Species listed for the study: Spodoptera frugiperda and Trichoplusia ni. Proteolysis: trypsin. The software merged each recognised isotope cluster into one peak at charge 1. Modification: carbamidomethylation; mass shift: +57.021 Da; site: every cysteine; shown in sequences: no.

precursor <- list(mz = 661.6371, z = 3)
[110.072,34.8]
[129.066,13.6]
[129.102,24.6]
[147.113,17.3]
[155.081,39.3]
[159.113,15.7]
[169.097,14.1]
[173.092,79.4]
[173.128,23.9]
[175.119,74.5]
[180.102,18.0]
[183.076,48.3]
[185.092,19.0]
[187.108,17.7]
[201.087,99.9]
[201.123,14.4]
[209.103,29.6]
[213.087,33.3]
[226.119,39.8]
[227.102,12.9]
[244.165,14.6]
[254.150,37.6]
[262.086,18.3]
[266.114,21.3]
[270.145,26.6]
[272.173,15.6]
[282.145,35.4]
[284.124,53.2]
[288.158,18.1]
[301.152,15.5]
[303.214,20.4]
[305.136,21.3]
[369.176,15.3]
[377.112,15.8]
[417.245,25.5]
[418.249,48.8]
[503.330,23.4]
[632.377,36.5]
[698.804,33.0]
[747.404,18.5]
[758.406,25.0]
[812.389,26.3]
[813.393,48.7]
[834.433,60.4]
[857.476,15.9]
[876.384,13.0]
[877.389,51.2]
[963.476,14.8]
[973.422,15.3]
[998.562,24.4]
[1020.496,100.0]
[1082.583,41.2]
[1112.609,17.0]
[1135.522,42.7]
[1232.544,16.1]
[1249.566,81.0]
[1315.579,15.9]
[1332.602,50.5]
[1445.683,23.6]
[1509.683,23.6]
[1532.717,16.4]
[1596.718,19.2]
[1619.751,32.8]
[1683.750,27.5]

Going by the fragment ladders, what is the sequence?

The neutral mass is 1981.889 Da for the 3+ precursor at m/z 661.6371.

Take water plus a proton (19.018) as the start and read the y series from the C-terminus:
y1 147.113: +128.095 = K
y2 303.214: +156.101 = R
y4 503.330: +200.116 = a gap that fits L/I + S, or T + V (order open)
y5 632.377: +129.047 = E
y6 747.404: +115.027 = D
y7 834.433: +87.029 = S
y8 963.476: +129.043 = E
y9 1020.496: +57.020 = G
y10 1135.522: +115.026 = D
y11 1249.566: +114.044 = N
y13 1509.683: +260.117 = a gap that fits L/I + M(+15.99), or P + Y (order open)
y14 1596.718: +87.035 = S
y15 1683.750: +87.032 = S
Delta (MH+ - last y): 299.15 = a gap that fits L/I + W (order open)

What the steps support is <299.15>SS<260.117>NDGESDE<200.116>RK; they leave the rest open.

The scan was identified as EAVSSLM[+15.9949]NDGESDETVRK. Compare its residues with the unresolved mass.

EAV weighs 299.148, for the gap of 299.15.
LM[+15.9949] weighs 260.119, for the gap of 260.117.
TV weighs 200.116, for the gap of 200.116.
Total: 1981.890 Da calculated, 1981.889 Da from the precursor.

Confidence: confident, 99%
Explained peaks: 129.102 y1-H2O; 147.113 y1; 159.113 internal VS-CO; 169.097 internal VS-H2O; 173.092 a2; 173.128 internal SL-CO; 183.076 b2-H2O; 187.108 internal VS; 201.087 b2; 201.123 internal SL; 262.086 internal M[+15.9949]N; 270.145 internal SSL-H2O; 282.145 b3-H2O; 288.158 internal SSL; 303.214 y2; 369.176 b4-H2O; 377.112 internal M[+15.9949]ND; 503.330 y4; 632.377 y5; 698.804 y12^2; 747.404 y6; 834.433 y7; 963.476 y8; 1020.496 y9; 1135.522 y10; 1232.544 y11-NH3; 1249.566 y11; 1332.602 y12-CH4SO; 1445.683 y13-CH4SO; 1509.683 y13; 1532.717 y14-CH4SO; 1596.718 y14; 1619.751 y15-CH4SO; 1683.750 y15